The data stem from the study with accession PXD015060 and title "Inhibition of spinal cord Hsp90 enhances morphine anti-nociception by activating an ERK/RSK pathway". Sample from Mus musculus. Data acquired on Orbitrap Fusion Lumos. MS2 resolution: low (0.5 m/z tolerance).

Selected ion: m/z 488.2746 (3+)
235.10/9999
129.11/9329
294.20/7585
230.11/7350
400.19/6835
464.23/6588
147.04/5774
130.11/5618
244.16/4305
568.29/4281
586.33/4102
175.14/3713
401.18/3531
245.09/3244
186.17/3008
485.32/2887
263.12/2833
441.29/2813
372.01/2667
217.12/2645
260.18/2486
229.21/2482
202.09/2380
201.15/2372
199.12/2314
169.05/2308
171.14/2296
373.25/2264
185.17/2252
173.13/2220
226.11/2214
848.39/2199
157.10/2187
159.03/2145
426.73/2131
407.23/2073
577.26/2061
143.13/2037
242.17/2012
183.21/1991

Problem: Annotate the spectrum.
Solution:
* 129.11 = y1-H2O
* 147.04 = y1
* 159.03 = imm W
* 169.05 = b2-NH3
* 186.17 = b2
* 294.20 = y2
* 372.01 = b3
* 407.23 = y3
* 464.23 = y4
* 485.32 = b4
* 568.29 = b5-H2O
* 577.26 = y5
* 586.33 = b5

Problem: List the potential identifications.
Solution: KGWLTVSNIGIM(ox)K
Conf.: almost certain
Close rivals: none in contention

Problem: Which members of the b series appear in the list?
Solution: b2, b3, b4 and b5.

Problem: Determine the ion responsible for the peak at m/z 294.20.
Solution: The peak at m/z 294.20 comes from y2, that is, the last 2 residues (MK), charge 1+.

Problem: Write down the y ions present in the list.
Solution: y1, y2, y3, y4 and y5.

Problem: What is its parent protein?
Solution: Dynamin-3 (Dnm3, Q8BZ98), residues 519 to 531.